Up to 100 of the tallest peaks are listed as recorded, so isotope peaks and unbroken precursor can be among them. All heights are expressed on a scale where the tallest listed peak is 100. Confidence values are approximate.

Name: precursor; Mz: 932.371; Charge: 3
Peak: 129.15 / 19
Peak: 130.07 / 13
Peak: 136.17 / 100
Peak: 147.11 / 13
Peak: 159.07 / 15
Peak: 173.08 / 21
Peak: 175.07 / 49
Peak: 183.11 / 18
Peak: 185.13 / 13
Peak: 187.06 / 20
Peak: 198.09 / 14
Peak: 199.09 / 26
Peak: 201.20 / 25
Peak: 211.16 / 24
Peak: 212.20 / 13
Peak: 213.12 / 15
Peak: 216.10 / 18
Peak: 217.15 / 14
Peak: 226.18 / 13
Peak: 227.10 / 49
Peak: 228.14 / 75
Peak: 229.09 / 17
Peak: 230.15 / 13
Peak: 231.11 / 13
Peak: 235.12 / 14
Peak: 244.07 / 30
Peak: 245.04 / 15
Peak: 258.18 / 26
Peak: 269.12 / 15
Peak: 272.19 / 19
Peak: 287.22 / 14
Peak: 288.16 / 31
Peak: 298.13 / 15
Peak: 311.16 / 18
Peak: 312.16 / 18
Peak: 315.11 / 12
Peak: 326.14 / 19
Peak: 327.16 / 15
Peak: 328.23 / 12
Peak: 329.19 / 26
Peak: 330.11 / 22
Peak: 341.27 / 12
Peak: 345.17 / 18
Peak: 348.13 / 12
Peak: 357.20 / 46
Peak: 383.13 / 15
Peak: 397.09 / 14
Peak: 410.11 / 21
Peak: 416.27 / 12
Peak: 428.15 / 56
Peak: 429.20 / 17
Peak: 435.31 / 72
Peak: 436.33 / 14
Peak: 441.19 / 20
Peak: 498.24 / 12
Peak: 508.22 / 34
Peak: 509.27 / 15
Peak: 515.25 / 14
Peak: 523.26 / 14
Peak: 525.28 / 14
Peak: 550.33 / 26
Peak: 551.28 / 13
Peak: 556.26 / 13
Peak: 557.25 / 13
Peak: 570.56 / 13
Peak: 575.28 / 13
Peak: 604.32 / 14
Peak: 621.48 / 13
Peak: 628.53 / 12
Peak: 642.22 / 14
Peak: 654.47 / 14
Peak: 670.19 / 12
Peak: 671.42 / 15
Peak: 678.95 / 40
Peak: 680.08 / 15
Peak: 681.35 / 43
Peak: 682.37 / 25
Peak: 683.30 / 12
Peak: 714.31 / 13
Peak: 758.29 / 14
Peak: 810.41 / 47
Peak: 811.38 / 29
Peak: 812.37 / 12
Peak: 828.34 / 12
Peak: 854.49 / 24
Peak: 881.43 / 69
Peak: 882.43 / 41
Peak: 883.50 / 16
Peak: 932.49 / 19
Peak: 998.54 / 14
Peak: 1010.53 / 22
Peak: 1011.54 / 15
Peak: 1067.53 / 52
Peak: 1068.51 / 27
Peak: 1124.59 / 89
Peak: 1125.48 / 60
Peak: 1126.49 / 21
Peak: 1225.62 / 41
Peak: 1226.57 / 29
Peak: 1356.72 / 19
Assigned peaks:
y1	175.07
y2	288.16
y3	435.31
y4	550.33
y5	681.35
y5^2+	341.27
y6	810.41
y7	881.43
y7^2+	441.19
y8	1010.53
y9	1067.53
y10	1124.59
y11	1225.62
b2	228.14
b3	357.20
b4	428.15
b5	556.26
b6	671.42
b7	758.29
b2-NH3	211.16
a3	329.19
b4 M+1	429.20
y3 M+1	436.33
y5 M+1	682.37
y6 M+1	811.38
y7 M+1	882.43
y8 M+1	1011.54
y9 M+1	1068.51
y10 M+1	1125.48
y11 M+1	1226.57
Top candidate: VQEAQDSDS(ph)DTEGGATGGEAEMDFLR
Probability: 40%
Lower-ranked matches: VQEAQDSDSDT(ph)EGGATGGEAEMDFLR (confidence 35%); VQEAQDS(ph)DSDTEGGATGGEAEMDFLR (confidence 15%)
Too few site-determining ions to place the modification firmly.
Source protein: NAD-dependent protein deacetylase sirtuin-2 (Sirt2, Q8VDQ8)

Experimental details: Organism(s): Mus musculus. The spectra were recorded on Orbitrap Fusion Lumos. The fragment scans are low resolution (about ±0.5 m/z).